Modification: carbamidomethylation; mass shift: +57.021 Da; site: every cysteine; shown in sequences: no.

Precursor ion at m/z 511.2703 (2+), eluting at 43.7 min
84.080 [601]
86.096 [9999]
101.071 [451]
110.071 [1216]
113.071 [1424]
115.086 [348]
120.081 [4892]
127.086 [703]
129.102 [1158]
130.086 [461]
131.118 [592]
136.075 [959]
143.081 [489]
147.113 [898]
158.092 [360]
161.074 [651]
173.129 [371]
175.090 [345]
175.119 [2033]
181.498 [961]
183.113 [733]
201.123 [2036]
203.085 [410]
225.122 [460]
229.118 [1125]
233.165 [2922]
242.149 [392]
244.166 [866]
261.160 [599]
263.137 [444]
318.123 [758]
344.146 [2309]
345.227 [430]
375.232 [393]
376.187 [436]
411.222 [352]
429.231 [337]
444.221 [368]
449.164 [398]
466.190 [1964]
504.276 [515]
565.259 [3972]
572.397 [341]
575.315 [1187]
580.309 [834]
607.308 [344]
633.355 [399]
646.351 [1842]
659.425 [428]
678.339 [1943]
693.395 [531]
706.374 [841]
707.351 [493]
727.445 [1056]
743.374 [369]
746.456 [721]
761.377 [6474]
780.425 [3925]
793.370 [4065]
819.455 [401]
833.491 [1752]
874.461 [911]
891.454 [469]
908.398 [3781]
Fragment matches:
- Imm-L/I, 86.096
- y7, 761.377
- Imm-F, 120.081
- a2, 233.165
- y1, 175.119
- y6, 646.351
- y5, 575.315
- y8, 874.461
- b2, 261.160
- y4, 504.276
- b3, 376.187
- y3, 375.232
- y7-H2O, 743.374
- y1-NH3, 158.092
Top hit: FLDAAETVR
Confidence in the match: 99%
Other contenders: n/a
PTMs: none; Chemical formula: C45H72N12O15; Calculated monoisotopic mass: 1020.5240 Da; Backbone bonds with an ion: 7 of 8; Protein's organism: Toxoplasma gondii; Measured neutral mass: 1020.526 Da; Order taken from the database: T7-V8
Another precursor seems to contribute: IDDIVMCR [z=2] - b2 229.118, b3 344.146, y3 466.190, y4 565.259, y5 678.339, y6 793.370, y7 908.398

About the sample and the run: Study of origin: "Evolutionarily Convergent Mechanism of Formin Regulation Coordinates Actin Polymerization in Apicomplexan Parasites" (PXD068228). Origin (species): Toxoplasma gondii ME49. The sample: strain: ME49; extract: in-gel tryptic digest. The proteins underwent trypsin digestion. The data come from Orbitrap Eclipse.